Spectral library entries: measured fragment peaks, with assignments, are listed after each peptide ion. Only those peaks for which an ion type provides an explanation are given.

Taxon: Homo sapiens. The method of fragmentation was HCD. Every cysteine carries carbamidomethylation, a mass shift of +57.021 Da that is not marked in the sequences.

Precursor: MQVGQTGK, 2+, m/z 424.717
129.102; 22 [y1-H2O] | 130.086; 2 [y1-NH3] | 147.113; 5 [y1] |
186.087; 5 [internal GQ] | 204.134; 15 [y2] | 243.080; 23 [b2-NH3] |
260.106; 46 [b2] | 269.123; 2 [internal GQT-H2O] | 285.154; 4 [internal QVG] |
287.137; 2 [internal GQT] | 287.170; 2 [y3-H2O] | 305.181; 30 [y3] |
350.191; 19 [y7-H2O^2] | 386.205; 3 [internal VGQT] | 416.209; 9 [precursor-NH3^2] |
472.256; 3 [y5-H2O] | 473.239; 4 [y5-NH3] | 490.261; 49 [y5] |
571.317; 9 [y6-H2O] | 589.330; 100 [y6] | 699.381; 5 [y7-H2O] |
700.363; 37 [y7-NH3] | 717.391; 4 [y7]
Confidence in the match: 0.99

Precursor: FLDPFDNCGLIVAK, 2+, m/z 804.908
120.081; 100 [imm(F)] | 129.102; 16 [y1-H2O] | 130.086; 6 [y1-NH3] |
147.112; 13 [y1] | 218.149; 18 [y2] | 233.164; 46 [a2] |
261.159; 6 [b2] | 317.218; 14 [y3] | 360.153; 6 [internal DPF] |
376.187; 9 [b3] | 430.302; 10 [y4] | 447.130; 6 [internal DNCG] |
474.198; 5 [internal PFDN] | 600.405; 6 [y6] | 617.323; 9 [y11^2] |
760.436; 4 [y7] | 874.474; 5 [y8] | 989.507; 11 [y9] |
1136.574; 5 [y10]
Confidence in the match: 0.99

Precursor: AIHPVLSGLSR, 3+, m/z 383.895
110.071; 28 [imm(H)] | 117.065; 3 [internal SG-CO] | 143.117; 10 [internal GL-CO] |
145.060; 3 [internal SG] | 157.133; 14 [a2] | 158.091; 6 [y1-NH3] |
169.133; 8 [internal PV-CO] | 171.113; 1 [internal GL] | 173.127; 1 [internal LS-CO] |
175.118; 18 [y1] | 185.127; 2 [b2] | 188.120; 2 [y3^2] |
197.127; 6 [internal PV] | 201.122; 2 [internal LS] | 235.118; 12 [internal HP] |
240.134; 2 [internal LSG-H2O] | 245.122; 12 [y2-NH3] | 251.148; 4 [internal IH] |
258.143; 3 [internal LSG] | 260.146; 3 [y5^2] | 262.150; 45 [y2] |
304.176; 14 [b3-H2O] | 322.186; 55 [b3] | 334.185; 9 [internal HPV] |
375.233; 26 [y3] | 377.890; 2 [precursor-H2O^3] | 405.741; 4 [y8-H2O^2] |
419.236; 10 [b4] | 432.254; 77 [y4] | 474.270; 3 [y9-H2O^2] |
490.313; 15 [a5] | 501.277; 14 [y5-H2O] | 518.307; 61 [b5] |
519.288; 100 [y5] | 614.360; 7 [y6-H2O] | 631.389; 12 [b6] |
775.442; 2 [b8] | 810.473; 3 [y8-H2O] | 828.485; 3 [y8]
Confidence in the match: 0.99